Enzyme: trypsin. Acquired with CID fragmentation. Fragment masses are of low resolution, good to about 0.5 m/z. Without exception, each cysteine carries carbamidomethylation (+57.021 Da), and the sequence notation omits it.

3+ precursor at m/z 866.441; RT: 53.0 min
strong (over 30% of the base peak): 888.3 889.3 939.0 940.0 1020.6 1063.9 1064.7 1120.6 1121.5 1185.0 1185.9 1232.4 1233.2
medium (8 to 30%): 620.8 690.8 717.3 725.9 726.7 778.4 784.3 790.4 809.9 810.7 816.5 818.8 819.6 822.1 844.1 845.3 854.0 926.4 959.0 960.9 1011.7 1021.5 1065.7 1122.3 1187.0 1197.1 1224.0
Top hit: VEELSYTGSYLDIEKPINAGDRK
Posterior probability: 90%
Explained intensity: 37%; Order taken from the database: V1-E2, G8-S9, Y10-D12, I13-K23
Peak annotations: 1063.9 is y19++ | 1020.6 is y18++ | 939.0 is y17++ | 888.3 is y16++ | 1185.0 is y21++ | 1120.6 is y20++ | 620.8 is y11++ | 816.5 is y14++